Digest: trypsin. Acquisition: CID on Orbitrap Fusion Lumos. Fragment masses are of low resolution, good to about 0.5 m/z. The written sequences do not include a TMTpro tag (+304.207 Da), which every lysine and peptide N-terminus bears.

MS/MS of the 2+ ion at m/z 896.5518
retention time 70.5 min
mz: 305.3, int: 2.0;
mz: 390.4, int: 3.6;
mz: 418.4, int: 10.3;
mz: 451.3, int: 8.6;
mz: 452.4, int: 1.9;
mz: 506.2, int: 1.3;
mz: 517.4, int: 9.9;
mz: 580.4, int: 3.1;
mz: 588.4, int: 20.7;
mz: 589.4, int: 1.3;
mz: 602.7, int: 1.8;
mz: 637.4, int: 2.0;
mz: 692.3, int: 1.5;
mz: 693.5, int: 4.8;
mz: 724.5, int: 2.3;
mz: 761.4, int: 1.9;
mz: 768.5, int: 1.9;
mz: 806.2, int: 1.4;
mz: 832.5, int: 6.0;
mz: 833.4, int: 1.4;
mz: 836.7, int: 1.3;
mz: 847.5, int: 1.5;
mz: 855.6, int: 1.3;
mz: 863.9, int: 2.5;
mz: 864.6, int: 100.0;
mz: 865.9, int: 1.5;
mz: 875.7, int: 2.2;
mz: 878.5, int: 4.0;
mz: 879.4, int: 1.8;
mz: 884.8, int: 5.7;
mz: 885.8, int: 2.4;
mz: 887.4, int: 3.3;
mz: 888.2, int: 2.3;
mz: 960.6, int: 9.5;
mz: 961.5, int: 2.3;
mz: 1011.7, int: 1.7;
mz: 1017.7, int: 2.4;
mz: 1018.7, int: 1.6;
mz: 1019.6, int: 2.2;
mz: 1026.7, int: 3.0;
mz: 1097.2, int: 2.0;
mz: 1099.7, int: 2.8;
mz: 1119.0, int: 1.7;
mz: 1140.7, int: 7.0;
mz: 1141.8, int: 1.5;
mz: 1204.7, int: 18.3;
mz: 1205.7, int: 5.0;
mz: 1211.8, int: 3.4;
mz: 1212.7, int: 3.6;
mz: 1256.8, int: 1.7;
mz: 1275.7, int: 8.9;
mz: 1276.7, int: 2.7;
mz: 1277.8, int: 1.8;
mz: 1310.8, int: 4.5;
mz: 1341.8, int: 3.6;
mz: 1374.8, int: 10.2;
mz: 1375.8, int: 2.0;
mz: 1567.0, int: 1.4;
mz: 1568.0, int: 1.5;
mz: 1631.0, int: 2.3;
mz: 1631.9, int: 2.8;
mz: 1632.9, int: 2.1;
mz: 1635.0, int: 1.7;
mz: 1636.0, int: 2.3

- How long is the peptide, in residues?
  Number of residues: 11.

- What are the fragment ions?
  390.4: a_1, 418.4: b_1, 451.3: y_1, 452.4: y_1 13C, 517.4: b_2, 580.4: y_2, 588.4: b_3, 589.4: b_3 13C, 693.5: y_3, 832.5: b_5, 833.4: b_5 13C, 960.6: y_6, 961.5: y_6 13C, 1099.7: b_8, 1204.7: y_8, 1205.7: y_8 13C, 1212.7: b_9, 1275.7: y_9, 1276.7: y_9 13C, 1341.8: b_10, 1374.8: y_10, 1375.8: y_10 13C

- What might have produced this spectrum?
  {"IVAPM[Oxidation]PGILEK": 0.99}

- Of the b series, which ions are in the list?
  b1, b2, b3, b5, b8, b9 and b10.

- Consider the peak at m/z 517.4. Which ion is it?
  m/z: 517.4 | Ion: b_2 | Description: the first 2 residues (IV), charge 1+